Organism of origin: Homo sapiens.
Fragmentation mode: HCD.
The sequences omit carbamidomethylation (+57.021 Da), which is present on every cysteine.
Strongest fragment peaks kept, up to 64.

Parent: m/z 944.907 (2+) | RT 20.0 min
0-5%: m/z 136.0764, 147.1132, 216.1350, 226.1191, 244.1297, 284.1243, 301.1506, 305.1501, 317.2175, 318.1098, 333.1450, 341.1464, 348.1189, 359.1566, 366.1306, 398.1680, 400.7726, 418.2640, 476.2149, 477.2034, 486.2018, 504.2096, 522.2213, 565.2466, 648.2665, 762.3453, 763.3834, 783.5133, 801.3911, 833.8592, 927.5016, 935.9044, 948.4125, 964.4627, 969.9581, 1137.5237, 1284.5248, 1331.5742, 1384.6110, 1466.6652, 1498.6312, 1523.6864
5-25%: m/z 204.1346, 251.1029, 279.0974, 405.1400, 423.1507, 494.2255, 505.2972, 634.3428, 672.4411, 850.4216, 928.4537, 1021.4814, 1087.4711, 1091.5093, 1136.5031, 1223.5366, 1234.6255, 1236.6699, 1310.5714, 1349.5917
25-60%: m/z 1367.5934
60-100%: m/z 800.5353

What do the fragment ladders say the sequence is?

Precursor m/z 944.907, charge 2+, neutral mass 1887.799 Da.

We read the y series from the C-terminus, starting from water plus a proton (19.018):
y1 147.1132: +128.0954 = K
y2 204.1346: +57.0214 = G
y3 317.2175: +113.0829 = L/I
y4 418.2640: +101.0465 = T
y5 505.2972: +87.0332 = S
y6 634.3428: +129.0456 = E
y7 763.3834: +129.0406 = E
y8 850.4216: +87.0382 = S
y9 964.4627: +114.0411 = N
y10 1021.4814: +57.0187 = G
y11 1136.5031: +115.0217 = D
y12 1223.5366: +87.0335 = S
y13 1310.5714: +87.0348 = S
y14 1367.5934: +57.0220 = G
y15 1466.6652: +99.0718 = V
y16 1523.6864: +57.0212 = G
MH+ minus the last y ion: 365.12 = an unassigned stretch

With a proton (1.007) as the starting point, the b ladder from the N-terminus reads:
b2 279.0974: +278.0901 = a gap that may be D + Y, or F + M, or M + M(+15.99) (this step gives no order)
b3 366.1306: +87.0332 = S
b4 423.1507: +57.0201 = G
b5 522.2213: +99.0706 = V

So far the sequence reads [gap 278.0901]SGVGSSDGNSEESTLGK, with masses in place of the unread parts. Mass does not tell L from I, so L stands for either.

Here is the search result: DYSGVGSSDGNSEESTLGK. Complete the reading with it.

DY accounts for the 278.0901 gap (calc. 278.090).
The peptide's calculated mass is 1887.797 Da.

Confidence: 0.99
Fragment assignments:
imm. Y 136.0764
y1 147.1132
y2 204.1346
internal SGV-H2O 226.1191
internal SGV 244.1297
a2 251.1029
b2 279.0974
internal SGVG 301.1506
y3 317.2175
b3-H2O 348.1189
b3 366.1306
b4-H2O 405.1400
y4 418.2640
b4 423.1507
a5 494.2255
b5-H2O 504.2096
y5 505.2972
b5 522.2213
y6 634.3428
b7-H2O 648.2665
y16^2 762.3453
y7 763.3834
y8 850.4216
prec-H2O^2 935.9044
y9 964.4627
y10 1021.4814
y11 1136.5031
y12 1223.5366
y13 1310.5714
y14-H2O 1349.5917
y14 1367.5934
y15 1466.6652
y16 1523.6864